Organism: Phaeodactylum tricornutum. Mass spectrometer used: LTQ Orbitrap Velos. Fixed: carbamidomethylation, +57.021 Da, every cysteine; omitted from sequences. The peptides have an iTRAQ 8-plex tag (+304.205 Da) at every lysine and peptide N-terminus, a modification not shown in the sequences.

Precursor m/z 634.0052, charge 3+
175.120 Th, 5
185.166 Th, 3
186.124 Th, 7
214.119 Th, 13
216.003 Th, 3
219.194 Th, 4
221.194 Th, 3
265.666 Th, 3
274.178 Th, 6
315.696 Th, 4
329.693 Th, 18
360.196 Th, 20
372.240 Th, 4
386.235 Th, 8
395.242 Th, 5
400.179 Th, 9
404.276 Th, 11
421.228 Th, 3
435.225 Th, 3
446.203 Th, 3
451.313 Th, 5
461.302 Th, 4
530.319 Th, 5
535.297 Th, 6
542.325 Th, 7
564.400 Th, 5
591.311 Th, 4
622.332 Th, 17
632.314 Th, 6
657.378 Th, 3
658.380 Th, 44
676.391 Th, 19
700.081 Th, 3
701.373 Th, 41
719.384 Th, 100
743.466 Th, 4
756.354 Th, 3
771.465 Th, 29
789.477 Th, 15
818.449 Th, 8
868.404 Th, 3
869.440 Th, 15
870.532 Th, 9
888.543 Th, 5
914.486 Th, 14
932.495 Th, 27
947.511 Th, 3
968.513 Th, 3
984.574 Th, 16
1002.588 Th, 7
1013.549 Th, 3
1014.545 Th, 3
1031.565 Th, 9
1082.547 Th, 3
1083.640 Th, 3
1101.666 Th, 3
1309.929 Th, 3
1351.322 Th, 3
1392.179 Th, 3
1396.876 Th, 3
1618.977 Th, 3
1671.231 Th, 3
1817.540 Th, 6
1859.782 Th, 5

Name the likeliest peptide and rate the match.
1) VGS(ph)QLVNVPSFNVR | 99%

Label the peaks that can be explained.
175.12 y1
186.12 internal VN-CO
214.12 internal VN
360.20 y6++
404.28 b1
446.20 internal PSFN
461.30 b2
530.32 b3-H3PO4
535.30 y4
622.33 y5
658.38 b4-H3PO4
701.37 y6-H2O
719.38 y6
756.35 b4
771.47 b5-H3PO4
818.45 y7
869.44 b5
870.53 b6-H3PO4
914.49 y8-H2O
932.50 y8
968.51 b6
984.57 b7-H3PO4
1013.55 y9-H2O
1014.55 y9-NH3
1031.57 y9
1082.55 b7
1083.64 b8-H3PO4